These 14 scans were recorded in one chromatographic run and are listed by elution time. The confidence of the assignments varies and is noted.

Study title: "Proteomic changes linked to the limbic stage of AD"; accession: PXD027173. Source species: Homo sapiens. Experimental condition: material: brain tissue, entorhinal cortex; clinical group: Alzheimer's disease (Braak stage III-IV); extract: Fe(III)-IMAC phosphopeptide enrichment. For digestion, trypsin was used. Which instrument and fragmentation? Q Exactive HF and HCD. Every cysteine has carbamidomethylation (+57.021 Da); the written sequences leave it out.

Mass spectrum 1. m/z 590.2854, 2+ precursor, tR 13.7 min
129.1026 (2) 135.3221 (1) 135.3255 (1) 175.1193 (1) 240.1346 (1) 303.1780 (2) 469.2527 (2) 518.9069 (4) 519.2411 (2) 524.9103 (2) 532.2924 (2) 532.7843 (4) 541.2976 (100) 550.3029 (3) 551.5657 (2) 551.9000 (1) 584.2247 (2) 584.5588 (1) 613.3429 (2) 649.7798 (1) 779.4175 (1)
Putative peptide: [+42.0106]-ASQKRPS[+79.9663]QR
Confidence in the match: 90%
Monoisotopic mass: 1178.5557 Da; Protein: Myelin basic protein (MBP, P02686); Observed mass: 1178.556 Da
Assigned peaks:
  175.12 y1
  303.18 y2
  613.34 b5
  469.25 y4-H3PO4
  779.42 b7-H3PO4
  541.30 p-H3PO4²⁺

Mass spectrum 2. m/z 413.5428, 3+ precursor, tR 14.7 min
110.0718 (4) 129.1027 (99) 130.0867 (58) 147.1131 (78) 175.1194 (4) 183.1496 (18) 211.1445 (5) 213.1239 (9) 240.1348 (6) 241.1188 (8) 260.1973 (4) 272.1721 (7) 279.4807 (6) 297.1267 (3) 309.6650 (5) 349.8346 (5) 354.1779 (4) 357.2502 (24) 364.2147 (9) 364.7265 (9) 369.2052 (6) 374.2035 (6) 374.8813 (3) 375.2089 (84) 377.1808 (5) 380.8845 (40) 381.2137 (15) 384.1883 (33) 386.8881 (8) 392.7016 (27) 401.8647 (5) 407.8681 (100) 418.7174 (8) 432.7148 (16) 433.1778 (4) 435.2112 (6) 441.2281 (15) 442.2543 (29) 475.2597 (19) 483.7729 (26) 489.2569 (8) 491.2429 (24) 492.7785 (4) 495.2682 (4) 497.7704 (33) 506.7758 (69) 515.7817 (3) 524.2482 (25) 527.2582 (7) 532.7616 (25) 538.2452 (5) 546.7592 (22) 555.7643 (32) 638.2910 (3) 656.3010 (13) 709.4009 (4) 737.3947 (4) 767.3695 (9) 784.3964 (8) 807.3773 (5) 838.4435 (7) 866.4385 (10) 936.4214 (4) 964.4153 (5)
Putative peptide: KETERAS[+79.9663]PIK
Confidence in the match: 95%
Monoisotopic mass: 1237.6068 Da; Protein: Microtubule-associated protein 4 (MAP4, P27816); Observed mass: 1237.607 Da
Assigned peaks:
  147.11 y1
  260.20 y2
  357.25 y3
  524.25 y4
  491.24 y8²⁺
  555.76 y9²⁺
  546.76 b9²⁺
  129.10 y1-H2O
  130.09 y1-NH3
  442.25 y8-H3PO4²⁺
  506.78 y9-H3PO4²⁺
  240.13 b2-H2O
  241.12 b2-NH3
  784.40 b7-H3PO4
  392.70 b7-H3PO4²⁺
  433.18 b7-NH3²⁺
  441.23 b8-H3PO4²⁺
  497.77 b9-H3PO4²⁺
  538.25 b9-NH3²⁺
  380.88 p-H3PO4³⁺
  407.87 p-NH3³⁺
  183.15 PI-CO internal
  211.14 PI internal

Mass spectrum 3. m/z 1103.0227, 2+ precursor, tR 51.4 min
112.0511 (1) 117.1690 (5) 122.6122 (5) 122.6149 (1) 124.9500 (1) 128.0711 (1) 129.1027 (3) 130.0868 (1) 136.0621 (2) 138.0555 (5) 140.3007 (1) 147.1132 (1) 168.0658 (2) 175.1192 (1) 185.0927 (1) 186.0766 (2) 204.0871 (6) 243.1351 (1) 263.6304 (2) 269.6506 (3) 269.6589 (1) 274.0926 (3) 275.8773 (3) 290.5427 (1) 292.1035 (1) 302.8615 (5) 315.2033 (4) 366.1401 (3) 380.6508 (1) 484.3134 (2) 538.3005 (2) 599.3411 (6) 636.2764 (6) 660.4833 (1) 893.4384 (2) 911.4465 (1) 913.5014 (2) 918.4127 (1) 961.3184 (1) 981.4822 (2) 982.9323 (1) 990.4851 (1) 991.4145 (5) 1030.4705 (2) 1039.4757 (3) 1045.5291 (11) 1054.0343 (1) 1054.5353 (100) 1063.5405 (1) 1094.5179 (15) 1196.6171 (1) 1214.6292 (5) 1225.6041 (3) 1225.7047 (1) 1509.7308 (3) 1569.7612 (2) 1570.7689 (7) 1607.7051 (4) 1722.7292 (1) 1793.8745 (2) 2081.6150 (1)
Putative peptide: KLELDGEKETAPEEPGS[+79.9663]PAK
Confidence in the match: 90%
Monoisotopic mass: 2204.0250 Da; Protein: Beta-adducin (ADD2, P35612); Observed mass: 2204.031 Da
Assigned peaks:
  147.11 y1
  315.20 y3
  636.28 y6
  991.41 y9
  484.31 b4
  599.34 b5
  913.50 b8
  1214.63 b11
  1569.76 b14
  129.10 y1-H2O
  130.09 y1-NH3
  538.30 y6-H3PO4
  893.44 y9-H3PO4
  1030.47 y19-NH3²⁺
  1196.62 b11-H2O
  1054.03 p-H3PO4²⁺
  1094.52 p-NH3²⁺

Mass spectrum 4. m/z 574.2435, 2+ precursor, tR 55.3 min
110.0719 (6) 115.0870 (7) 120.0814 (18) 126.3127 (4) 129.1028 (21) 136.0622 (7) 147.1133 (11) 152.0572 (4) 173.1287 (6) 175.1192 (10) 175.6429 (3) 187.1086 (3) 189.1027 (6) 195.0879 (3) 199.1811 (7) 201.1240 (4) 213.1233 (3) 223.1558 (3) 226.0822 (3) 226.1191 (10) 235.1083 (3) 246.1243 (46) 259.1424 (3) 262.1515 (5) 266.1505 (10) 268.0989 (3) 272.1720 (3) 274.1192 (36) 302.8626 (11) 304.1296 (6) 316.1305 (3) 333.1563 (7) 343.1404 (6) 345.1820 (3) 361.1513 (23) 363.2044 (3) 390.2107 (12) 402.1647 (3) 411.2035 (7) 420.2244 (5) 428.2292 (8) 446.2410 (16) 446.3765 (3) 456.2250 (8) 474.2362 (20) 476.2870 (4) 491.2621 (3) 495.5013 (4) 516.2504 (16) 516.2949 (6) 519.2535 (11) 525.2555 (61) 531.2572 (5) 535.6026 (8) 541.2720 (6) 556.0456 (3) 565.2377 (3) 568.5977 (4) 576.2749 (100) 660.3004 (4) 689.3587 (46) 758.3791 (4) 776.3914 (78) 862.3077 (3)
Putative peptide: GS[+79.9663]FSLGEQSR
Confidence in the match: 99%
Monoisotopic mass: 1146.4707 Da; Protein: DDB1- and CUL4-associated factor 11 (DCAF11, Q8TEB1); Observed mass: 1146.472 Da
Assigned peaks:
  175.12 y1
  262.15 y2
  390.21 y3
  519.25 y4
  576.27 y5
  689.36 y6
  345.18 y6²⁺
  776.39 y7
  758.38 y7-H2O
  274.12 b3-H3PO4
  361.15 b4-H3PO4
  474.24 b5-H3PO4
  531.26 b6-H3PO4
  660.30 b7-H3PO4
  525.26 p-H3PO4²⁺
  565.24 p-H2O²⁺
  173.13 SL-CO internal
  201.12 SL internal
  235.11 FS internal
  402.16 GEQS internal
  120.08 immonium F

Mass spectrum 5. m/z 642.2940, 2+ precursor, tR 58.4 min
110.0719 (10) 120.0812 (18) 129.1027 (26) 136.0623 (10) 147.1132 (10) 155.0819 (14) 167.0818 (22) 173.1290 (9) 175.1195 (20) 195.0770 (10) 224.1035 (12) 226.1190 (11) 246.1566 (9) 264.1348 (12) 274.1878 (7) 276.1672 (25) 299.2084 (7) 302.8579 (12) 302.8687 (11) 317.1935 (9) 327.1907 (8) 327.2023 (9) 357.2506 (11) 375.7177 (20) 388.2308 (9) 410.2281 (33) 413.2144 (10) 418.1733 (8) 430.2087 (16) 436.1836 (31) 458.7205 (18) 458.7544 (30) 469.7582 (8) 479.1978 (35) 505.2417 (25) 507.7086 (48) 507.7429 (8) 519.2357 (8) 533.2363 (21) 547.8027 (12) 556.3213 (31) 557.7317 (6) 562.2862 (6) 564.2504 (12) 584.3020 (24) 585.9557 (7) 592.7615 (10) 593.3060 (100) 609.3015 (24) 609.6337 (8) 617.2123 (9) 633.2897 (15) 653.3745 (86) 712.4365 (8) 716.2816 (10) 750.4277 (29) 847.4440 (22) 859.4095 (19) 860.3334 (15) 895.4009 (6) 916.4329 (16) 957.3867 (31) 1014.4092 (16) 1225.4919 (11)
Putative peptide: VGIGPGSVCT[+79.9663]TR
Confidence in the match: 85%
Alternatives: VGIGPGSVCTT[+79.9663]R (prob. 15%)
Monoisotopic mass: 1282.5741 Da; Protein: GMP reductase 2 (GMPR2, Q9P2T1); Observed mass: 1282.573 Da
Assigned peaks (first sequence):
  175.12 y1
  276.17 y2
  617.21 y4
  716.28 y5
  860.33 y7
  957.39 y8
  479.20 y8²⁺
  1014.41 y9
  507.71 y9²⁺
  564.25 y10²⁺
  592.76 y11²⁺
  327.20 b4
  519.24 y4-H3PO4
  859.41 y8-H3PO4
  430.21 y8-H3PO4²⁺
  916.43 y9-H3PO4
  458.72 y9-H3PO4²⁺
  129.10 a2
  299.21 a4
  593.31 p-H3PO4²⁺
  633.29 p-H2O²⁺

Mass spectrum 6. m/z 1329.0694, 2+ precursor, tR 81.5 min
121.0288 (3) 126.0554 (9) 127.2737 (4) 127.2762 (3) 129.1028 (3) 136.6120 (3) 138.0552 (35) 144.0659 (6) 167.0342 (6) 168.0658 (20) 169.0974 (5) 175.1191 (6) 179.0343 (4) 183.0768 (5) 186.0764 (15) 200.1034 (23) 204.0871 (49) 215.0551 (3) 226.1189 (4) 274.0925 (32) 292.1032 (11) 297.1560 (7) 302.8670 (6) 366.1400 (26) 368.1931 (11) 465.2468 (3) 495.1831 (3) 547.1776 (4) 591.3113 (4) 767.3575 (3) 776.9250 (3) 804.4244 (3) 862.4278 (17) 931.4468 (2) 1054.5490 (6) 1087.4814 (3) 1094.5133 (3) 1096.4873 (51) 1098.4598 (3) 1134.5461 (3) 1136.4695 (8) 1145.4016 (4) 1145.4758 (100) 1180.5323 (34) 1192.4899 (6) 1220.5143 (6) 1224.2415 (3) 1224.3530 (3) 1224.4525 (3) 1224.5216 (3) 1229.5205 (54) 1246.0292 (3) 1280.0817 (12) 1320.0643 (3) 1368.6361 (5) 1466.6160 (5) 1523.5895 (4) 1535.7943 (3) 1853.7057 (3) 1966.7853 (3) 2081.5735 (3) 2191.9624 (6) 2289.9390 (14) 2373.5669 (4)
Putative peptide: AQPAPPELNSESEDYS[+79.9663]PSSSETVR
Confidence in the match: 99%
Monoisotopic mass: 2656.1178 Da; Protein: Serine/threonine-protein kinase DCLK1 (DCLK1, O15075); Observed mass: 2656.124 Da
Assigned peaks:
  175.12 y1
  591.31 y5
  862.43 y8
  1192.49 y10
  1523.59 y13
  1853.71 y16
  1966.79 y17
  2289.94 y20
  1145.48 y20²⁺
  1229.52 y22²⁺
  200.10 b2
  297.16 b3
  368.19 b4
  465.25 b5
  804.42 b8
  1134.55 b11
  931.45 y9-H3PO4
  1094.51 y10-H3PO4
  2191.96 y20-H3PO4
  1096.49 y20-H3PO4²⁺
  1136.47 y20-H2O²⁺
  1180.53 y22-H3PO4²⁺
  1220.51 y22-H2O²⁺
  183.08 b2-NH3
  1280.08 p-H3PO4²⁺
  1320.06 p-H2O²⁺
  169.10 PA internal
  226.12 QP internal

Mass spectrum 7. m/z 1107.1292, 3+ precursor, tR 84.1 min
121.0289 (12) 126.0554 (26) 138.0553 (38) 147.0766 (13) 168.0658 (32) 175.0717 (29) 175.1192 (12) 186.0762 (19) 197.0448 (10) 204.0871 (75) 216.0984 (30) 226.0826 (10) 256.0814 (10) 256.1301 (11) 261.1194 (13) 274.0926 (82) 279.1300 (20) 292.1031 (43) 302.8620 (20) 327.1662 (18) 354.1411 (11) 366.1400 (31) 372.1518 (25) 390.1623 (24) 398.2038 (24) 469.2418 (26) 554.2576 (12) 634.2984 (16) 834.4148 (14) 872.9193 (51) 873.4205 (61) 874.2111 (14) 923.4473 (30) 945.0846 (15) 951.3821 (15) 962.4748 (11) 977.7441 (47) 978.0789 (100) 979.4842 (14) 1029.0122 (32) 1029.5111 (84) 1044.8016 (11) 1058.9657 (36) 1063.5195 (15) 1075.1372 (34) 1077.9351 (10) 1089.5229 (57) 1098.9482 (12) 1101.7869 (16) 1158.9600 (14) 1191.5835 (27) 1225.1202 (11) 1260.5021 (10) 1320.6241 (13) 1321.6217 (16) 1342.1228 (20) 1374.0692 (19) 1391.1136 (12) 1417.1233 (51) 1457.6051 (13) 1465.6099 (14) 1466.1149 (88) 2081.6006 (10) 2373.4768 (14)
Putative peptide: SSSQPSSCCS[+79.9663]DPSKPGGNVEGATQSLAEQMR
Confidence in the match: 45%
Alternatives: SSSQPSS[+79.9663]CCSDPSKPGGNVEGATQSLAEQMR (prob. 30%); SSSQPS[+79.9663]SCCSDPSKPGGNVEGATQSLAEQMR (prob. 10%)
Protein: Sequestosome-1 (SQSTM1, Q13501); Observed mass: 3318.366 Da
Assigned peaks (first sequence):
  175.12 y1
  634.30 y5
  834.41 y7
  962.47 y8
  1063.52 y9
  1191.58 y11
  1320.62 y12
  872.92 y17²⁺
  1029.01 y20²⁺
  1465.61 y27²⁺
  175.07 b2
  390.16 b4
  372.15 b4-H2O
  147.08 a2
  873.42 y17²⁺ M+1
  1321.62 y12 M+1

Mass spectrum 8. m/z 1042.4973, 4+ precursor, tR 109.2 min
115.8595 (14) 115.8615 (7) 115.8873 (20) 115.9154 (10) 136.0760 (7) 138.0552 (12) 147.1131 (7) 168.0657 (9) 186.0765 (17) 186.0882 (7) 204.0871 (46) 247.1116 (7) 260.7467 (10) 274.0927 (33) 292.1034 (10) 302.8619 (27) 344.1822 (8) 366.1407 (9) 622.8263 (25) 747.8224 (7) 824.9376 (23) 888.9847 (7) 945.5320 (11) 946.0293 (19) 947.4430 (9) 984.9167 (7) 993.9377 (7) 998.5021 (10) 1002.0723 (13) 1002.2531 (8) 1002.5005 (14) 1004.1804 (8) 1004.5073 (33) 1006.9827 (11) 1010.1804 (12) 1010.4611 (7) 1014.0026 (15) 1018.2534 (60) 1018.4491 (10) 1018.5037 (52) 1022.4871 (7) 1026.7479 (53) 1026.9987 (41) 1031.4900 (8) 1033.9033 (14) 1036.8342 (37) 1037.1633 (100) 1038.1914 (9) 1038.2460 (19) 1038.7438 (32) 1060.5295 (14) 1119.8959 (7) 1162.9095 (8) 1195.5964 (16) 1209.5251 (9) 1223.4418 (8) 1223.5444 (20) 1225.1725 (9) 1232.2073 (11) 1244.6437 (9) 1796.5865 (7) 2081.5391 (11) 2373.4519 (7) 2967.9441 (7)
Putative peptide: GSY[+79.9663]M[+15.9949]EVEDNRSQVETDDLILKPGVVHVIDVDRGEEK
Confidence in the match: 30%
Alternatives: GS[+79.9663]YM[+15.9949]EVEDNRSQVETDDLILKPGVVHVIDVDRGEEK (prob. 15%); GSYM[+15.9949]EVEDNRS[+79.9663]QVETDDLILKPGVVHVIDVDRGEEK (prob. 10%); GSYM[+15.9949]EVEDNRSQVET[+79.9663]DDLILKPGVVHVIDVDRGEEK (prob. 5%)
Observed mass: 4165.960 Da
Assigned peaks (first sequence):
  147.11 y1
  947.44 y8
  1060.53 y9
  824.94 y15²⁺
  888.98 y16²⁺
  945.53 y17²⁺
  1002.07 y18²⁺
  1038.25 p-NH3⁴⁺
  136.08 immonium Y
  946.03 y17²⁺ M+1

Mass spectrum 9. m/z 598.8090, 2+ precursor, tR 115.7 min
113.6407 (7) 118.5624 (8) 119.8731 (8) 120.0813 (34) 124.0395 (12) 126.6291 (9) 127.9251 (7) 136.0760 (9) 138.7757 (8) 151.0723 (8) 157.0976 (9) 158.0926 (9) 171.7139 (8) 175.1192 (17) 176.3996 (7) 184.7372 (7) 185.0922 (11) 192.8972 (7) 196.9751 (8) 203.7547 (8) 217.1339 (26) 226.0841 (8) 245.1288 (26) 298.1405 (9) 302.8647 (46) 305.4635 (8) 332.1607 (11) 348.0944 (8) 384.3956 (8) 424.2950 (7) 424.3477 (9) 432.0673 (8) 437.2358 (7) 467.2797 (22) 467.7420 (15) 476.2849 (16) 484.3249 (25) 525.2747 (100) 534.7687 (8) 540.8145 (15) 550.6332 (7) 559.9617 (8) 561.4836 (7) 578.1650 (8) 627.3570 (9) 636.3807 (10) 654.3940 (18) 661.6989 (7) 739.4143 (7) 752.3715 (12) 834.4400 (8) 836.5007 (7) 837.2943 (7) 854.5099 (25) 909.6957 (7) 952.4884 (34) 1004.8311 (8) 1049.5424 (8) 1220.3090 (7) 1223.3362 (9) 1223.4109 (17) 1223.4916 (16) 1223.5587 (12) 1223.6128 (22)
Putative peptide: FPSLTS[+79.9663]PVLR
Confidence in the match: 80%
Alternatives: FPSLT[+79.9663]SPVLR (prob. 20%)
Protein: NHS-like protein 2 (NHSL2, Q5HYW2); Observed mass: 1195.603 Da
Assigned peaks (first sequence):
  175.12 y1
  484.32 y4
  752.37 y6
  952.49 y8
  1049.54 y9
  525.27 y9²⁺
  245.13 b2
  332.16 b3
  158.09 y1-NH3
  654.39 y6-H3PO4
  854.51 y8-H3PO4
  467.74 y8-H2O²⁺
  476.28 y9-H3PO4²⁺
  217.13 a2
  157.10 PS-CO internal
  185.09 PS internal
  120.08 immonium F

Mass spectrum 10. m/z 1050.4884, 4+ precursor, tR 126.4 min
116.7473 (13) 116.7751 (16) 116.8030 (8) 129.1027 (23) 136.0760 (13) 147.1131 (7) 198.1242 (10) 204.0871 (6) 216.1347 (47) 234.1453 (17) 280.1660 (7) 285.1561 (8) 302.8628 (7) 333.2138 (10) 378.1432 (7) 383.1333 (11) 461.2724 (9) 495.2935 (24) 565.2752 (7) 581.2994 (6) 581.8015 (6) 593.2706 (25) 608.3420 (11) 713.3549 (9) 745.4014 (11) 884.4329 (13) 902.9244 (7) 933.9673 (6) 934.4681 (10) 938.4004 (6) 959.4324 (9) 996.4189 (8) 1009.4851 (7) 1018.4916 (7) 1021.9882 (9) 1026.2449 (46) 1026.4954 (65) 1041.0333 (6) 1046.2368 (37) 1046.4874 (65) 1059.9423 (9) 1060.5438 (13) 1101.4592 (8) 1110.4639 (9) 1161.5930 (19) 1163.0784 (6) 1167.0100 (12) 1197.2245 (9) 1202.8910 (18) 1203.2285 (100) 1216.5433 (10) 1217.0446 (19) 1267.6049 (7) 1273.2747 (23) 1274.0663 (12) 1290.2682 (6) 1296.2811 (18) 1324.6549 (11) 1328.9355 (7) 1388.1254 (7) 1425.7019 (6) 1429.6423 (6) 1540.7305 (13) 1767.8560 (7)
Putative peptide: SKS[+79.9663]PLPPEEEAKDEEEDQTLVNLDTYTSDLHFQVSK
Confidence in the match: 80%
Alternatives: S[+79.9663]KSPLPPEEEAKDEEEDQTLVNLDTYTSDLHFQVSK (prob. 15%)
Protein: Heterogeneous nuclear ribonucleoprotein U-like protein 2 (HNRNPUL2, Q1KMD3); Observed mass: 4197.924 Da
Assigned peaks (first sequence):
  147.11 y1
  234.15 y2
  333.21 y3
  461.27 y4
  608.34 y5
  745.40 y6
  1060.54 y9
  1161.59 y10
  581.30 y10²⁺
  1324.65 y11
  1425.70 y12
  713.35 y12²⁺
  1540.73 y13
  1767.86 y15
  884.43 y15²⁺
  933.97 y16²⁺
  1041.03 y18²⁺
  1202.89 y31³⁺
  216.13 b2
  383.13 b3
  593.27 b5
  938.40 b16²⁺
  1059.94 b18²⁺
  1110.46 b19²⁺
  1167.01 b20²⁺
  1216.54 b21²⁺
  129.10 y1-H2O
  198.12 b2-H2O
  285.16 b3-H3PO4
  495.29 b5-H3PO4
  1101.46 b19-H2O²⁺
  1429.64 b25-NH3²⁺
  565.28 a5
  1046.24 p-NH3⁴⁺
  378.14 S[+79.9663]PL internal
  136.08 immonium Y
  581.80 y10²⁺ M+1
  934.47 y16²⁺ M+1
  1046.49 p-NH3⁴⁺ M+1
  1217.04 b21²⁺ M+1

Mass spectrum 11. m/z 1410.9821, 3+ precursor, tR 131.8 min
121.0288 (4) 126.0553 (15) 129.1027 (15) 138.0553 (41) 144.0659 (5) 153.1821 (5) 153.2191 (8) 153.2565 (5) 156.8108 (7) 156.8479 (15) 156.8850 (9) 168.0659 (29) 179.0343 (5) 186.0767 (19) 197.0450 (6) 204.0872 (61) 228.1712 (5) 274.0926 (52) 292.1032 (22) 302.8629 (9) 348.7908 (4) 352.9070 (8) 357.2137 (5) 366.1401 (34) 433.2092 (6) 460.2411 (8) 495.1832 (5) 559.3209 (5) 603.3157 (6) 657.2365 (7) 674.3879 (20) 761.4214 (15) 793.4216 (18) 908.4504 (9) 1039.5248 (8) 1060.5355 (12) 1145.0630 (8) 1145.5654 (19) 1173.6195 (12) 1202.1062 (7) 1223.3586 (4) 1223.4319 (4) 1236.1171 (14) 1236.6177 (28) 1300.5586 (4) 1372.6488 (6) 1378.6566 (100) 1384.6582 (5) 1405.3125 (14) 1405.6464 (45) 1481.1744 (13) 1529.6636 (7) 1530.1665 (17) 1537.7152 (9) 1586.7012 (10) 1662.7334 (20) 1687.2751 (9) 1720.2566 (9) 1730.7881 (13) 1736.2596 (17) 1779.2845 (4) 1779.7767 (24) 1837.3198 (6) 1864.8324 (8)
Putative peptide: VKEFGISPSDIPFSQGSGSRPDLS[+79.9663]PSYEYDDFSPSVTR
Confidence in the match: 80%
Observed mass: 4229.924 Da
Assigned peaks:
  559.32 y5
  793.42 y7
  908.45 y8
  1662.73 y14
  1529.66 y27²⁺
  1779.28 y32²⁺
  228.17 b2
  357.21 b3
  674.39 b6
  761.42 b7
  1060.54 b10
  1173.62 b11
  1145.06 b22²⁺
  1236.12 b24-H3PO4²⁺
  1405.31 p-NH3³⁺
  1145.57 b22²⁺ M+1
  1236.62 b24-H3PO4²⁺ M+1
  1405.65 p-NH3³⁺ M+1
  1530.17 y27²⁺ M+1

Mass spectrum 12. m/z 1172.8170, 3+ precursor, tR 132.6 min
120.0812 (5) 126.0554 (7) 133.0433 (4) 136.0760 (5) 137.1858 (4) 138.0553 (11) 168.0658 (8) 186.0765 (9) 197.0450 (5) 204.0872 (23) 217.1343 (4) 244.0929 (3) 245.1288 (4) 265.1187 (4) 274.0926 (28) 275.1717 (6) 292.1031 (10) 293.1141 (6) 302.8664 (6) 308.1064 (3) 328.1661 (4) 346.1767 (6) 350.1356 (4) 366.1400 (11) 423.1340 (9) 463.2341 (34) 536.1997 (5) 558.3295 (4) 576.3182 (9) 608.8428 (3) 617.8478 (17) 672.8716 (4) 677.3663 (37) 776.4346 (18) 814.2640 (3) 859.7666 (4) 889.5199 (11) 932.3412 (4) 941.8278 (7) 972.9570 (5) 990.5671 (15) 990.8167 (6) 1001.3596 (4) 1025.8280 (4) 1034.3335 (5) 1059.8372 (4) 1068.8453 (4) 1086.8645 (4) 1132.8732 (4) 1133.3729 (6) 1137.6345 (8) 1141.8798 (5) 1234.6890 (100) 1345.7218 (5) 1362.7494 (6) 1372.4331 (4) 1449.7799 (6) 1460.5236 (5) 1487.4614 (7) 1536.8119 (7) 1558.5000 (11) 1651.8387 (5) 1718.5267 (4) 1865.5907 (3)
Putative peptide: YEQDSGHDS[+79.9663]GSEDACFDSSQPFTLVTIGMQK
Confidence in the match: 55%
Alternatives: YEQDSGHDSGS[+79.9663]EDACFDSSQPFTLVTIGMQK (prob. 40%)
Protein: E3 ubiquitin-protein ligase TRIM36 (TRIM36, Q9NQ86); Observed mass: 3515.429 Da
Assigned peaks (first sequence):
  275.17 y2
  463.23 y4
  576.32 y5
  677.37 y6
  776.43 y7
  889.52 y8
  990.57 y9
  1137.63 y10
  1234.69 y11
  617.85 y11²⁺
  1362.75 y12
  1449.78 y13
  1536.81 y14
  1651.84 y15
  293.11 b2
  536.20 b4
  932.34 b8
  1372.43 b12
  1487.46 b13
  1558.50 b14
  1718.53 b15
  859.77 b15²⁺
  1865.59 b16
  990.82 b17²⁺
  1034.33 b18²⁺
  1141.88 b20²⁺
  608.84 y11-H2O²⁺
  1345.72 y12-NH3
  672.87 y12-H2O²⁺
  1001.36 b9-H3PO4
  1460.52 b14-H3PO4
  941.83 b17-H3PO4²⁺
  1025.83 b18-NH3²⁺
  1068.85 b19-H2O²⁺
  1132.87 b20-H2O²⁺
  1133.37 b20-NH3²⁺
  265.12 a2
  217.13 PF-CO internal
  244.09 QD internal
  245.13 PF internal
  308.11 CF internal
  328.17 PFT-H2O internal
  346.18 PFT internal
  350.14 FDS internal
  423.13 CFD internal
  558.33 PFTLV internal
  120.08 immonium F
  133.04 immonium C(cam)
  136.08 immonium Y

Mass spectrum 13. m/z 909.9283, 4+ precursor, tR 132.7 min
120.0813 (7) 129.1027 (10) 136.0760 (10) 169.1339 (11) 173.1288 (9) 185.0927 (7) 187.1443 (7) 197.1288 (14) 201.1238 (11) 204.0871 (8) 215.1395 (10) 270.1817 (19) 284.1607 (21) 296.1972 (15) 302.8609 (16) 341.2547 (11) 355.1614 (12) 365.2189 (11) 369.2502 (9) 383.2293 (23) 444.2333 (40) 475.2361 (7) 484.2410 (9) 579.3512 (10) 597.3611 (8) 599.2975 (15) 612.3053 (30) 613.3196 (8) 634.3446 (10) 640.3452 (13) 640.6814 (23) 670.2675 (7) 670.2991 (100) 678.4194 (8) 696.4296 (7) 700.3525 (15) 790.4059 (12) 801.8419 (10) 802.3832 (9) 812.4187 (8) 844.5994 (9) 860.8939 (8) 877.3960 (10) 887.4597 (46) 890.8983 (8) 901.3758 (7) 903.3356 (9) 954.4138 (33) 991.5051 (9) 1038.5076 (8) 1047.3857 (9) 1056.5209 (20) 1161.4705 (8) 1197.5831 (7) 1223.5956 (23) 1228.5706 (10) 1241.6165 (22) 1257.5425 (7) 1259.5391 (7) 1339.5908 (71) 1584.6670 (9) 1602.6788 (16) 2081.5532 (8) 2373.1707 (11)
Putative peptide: VGLVEDSPSTAGDGDDSPVVSLTVPS[+79.9663]TSPPSSSGLSR
Confidence in the match: 85%
Monoisotopic mass: 3635.6727 Da; Protein: Phosphofurin acidic cluster sorting protein 1 (PACS1, Q6VY07); Observed mass: 3635.684 Da
Assigned peaks:
  790.41 y8
  887.46 y9
  444.23 y9²⁺
  1339.59 y13
  670.30 y13²⁺
  270.18 b3
  369.25 b4
  613.32 b6
  700.35 b7
  1056.52 b11
  1228.57 b13
  1602.68 b17
  1241.62 y13-H3PO4
  1038.51 b11-H2O
  1584.67 b17-H2O
  129.10 a2
  341.25 a4
  169.13 PV-CO internal
  173.13 SL-CO internal
  185.09 SP internal
  187.14 LT-CO internal
  197.13 PV internal
  201.12 SL internal
  215.14 LT internal
  284.16 SPV internal
  296.20 PVV internal
  383.23 SPVV internal
  597.36 PVVSLT internal

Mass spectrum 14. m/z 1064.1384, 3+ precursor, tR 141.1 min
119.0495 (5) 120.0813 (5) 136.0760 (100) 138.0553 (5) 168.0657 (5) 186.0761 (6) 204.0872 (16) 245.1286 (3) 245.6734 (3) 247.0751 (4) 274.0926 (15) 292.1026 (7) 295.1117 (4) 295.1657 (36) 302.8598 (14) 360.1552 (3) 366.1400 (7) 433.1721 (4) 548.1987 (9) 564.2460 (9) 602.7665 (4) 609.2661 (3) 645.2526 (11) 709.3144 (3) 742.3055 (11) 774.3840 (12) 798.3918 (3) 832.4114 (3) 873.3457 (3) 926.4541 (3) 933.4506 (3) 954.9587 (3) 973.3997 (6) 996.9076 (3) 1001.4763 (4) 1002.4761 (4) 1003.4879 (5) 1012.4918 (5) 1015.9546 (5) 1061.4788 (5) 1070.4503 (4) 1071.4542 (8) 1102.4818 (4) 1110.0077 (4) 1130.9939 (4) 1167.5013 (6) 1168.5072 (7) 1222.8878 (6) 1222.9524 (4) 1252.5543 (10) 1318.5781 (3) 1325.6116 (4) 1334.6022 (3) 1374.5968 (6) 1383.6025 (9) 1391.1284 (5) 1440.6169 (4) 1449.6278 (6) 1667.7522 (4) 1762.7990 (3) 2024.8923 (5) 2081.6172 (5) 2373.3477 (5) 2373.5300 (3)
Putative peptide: FDPFGPIGTS[+79.9663]PPGPNPDHLPPPGYDDMYL
Confidence in the match: 80%
Alternatives: FDPFGPIGT[+79.9663]SPPGPNPDHLPPPGYDDMYL (prob. 10%)
Protein: Proteasome inhibitor PI31 subunit (PSMF1, Q92530); Observed mass: 3189.393 Da
Assigned peaks (first sequence):
  295.17 y2
  973.40 y8
  1070.45 y9
  1167.50 y10
  360.16 b3
  564.25 b5
  774.38 b7
  1001.48 b10-H3PO4
  1374.60 b26-NH3²⁺
  245.13 PF internal
  247.08 DM internal
  295.11 MY internal
  433.17 PGYD internal
  548.20 PGYDD internal
  645.25 PPGYDD internal
  120.08 immonium F
  136.08 immonium Y
  1002.48 b10-H3PO4 M+1
  1168.51 y10 M+1